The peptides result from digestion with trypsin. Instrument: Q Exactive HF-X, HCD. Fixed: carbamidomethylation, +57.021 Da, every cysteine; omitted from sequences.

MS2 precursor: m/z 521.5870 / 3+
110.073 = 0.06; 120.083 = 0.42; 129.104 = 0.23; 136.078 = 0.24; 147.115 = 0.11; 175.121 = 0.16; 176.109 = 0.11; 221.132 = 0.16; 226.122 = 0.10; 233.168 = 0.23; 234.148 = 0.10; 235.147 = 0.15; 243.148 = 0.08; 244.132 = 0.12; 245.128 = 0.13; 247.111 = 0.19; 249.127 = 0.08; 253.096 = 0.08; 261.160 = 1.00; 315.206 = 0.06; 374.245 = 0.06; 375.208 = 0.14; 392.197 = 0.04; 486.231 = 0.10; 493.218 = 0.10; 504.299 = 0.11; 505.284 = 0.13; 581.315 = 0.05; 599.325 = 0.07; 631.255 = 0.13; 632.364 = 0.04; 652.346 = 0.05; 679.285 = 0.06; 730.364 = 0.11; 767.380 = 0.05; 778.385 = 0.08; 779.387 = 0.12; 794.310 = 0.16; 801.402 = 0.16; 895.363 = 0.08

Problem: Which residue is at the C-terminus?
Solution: Lysine, i.e. K.

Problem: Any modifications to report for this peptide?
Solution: No modifications to list.

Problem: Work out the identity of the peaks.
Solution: 110.073 imm H | 129.104 y1-H2O | 136.078 imm Y | 147.115 y1 | 234.148 y2 | 392.197 y7-H2O^2 | 581.315 y5-H2O | 599.325 y5 | 631.255 b5-H2O | 730.364 y6 | 801.402 y7

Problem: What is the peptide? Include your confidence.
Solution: QYDQNIAMIHDSK
Probability correct: 99%
Alternative assignments: none

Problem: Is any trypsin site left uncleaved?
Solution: No missed cleavages.

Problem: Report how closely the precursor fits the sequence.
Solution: With a calculated m/z of 521.5804, the error comes to +12.6 ppm.

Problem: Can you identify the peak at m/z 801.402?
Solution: Ion y7 is the peak at m/z 801.402: the last 7 residues (AMIHDSK), charge 1+.

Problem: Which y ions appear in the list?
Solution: y1, y2, y5, y6 and y7.